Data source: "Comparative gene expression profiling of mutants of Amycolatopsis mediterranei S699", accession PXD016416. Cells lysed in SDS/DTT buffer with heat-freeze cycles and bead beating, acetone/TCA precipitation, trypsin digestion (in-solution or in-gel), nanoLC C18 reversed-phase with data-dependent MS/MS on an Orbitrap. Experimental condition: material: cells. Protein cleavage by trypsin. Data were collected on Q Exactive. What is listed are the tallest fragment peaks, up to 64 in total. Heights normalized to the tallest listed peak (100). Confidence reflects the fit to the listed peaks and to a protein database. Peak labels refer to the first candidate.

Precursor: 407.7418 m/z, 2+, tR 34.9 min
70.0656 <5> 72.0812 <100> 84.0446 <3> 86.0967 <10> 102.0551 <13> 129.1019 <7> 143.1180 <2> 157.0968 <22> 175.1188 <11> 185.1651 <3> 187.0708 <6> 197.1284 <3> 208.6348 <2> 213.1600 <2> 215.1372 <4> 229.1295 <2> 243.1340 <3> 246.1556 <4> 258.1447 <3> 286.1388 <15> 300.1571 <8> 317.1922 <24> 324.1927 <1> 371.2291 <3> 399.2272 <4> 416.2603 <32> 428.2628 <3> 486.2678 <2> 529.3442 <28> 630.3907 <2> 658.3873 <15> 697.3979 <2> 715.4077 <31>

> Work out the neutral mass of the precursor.
Applying (m/z − 1.00728) × 2 yields 813.469 Da.

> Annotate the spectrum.
72.0812,Imm-V
84.0446,Imm-E-18
86.0967,Imm-L/I
102.0551,Imm-E
129.1019,a2
157.0968,b2
175.1188,y1
185.1651,LV-28 internal
187.0708,GE internal
208.6348,y4(2+)
213.1600,LV internal
215.1372,EL-28 internal
229.1295,y2-17
243.1340,EL internal
246.1556,y2
258.1447,a3
286.1388,b3
300.1571,GEL internal
317.1922,y3
371.2291,a4
399.2272,b4
416.2603,y4
529.3442,y5
658.3873,y6
697.3979,y7-18
715.4077,y7

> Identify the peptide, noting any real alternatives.
VGELVAAR [99%]

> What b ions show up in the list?
b2, b3 and b4.

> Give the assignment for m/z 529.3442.
At m/z 529.3442 the ion is y5, which denotes the last 5 residues (LVAAR), charge 1+.

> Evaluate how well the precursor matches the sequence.
Against the calculated m/z of 407.7427, the error is -2.2 ppm.

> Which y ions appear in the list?
y1, y2, y3, y4, y5, y6 and y7.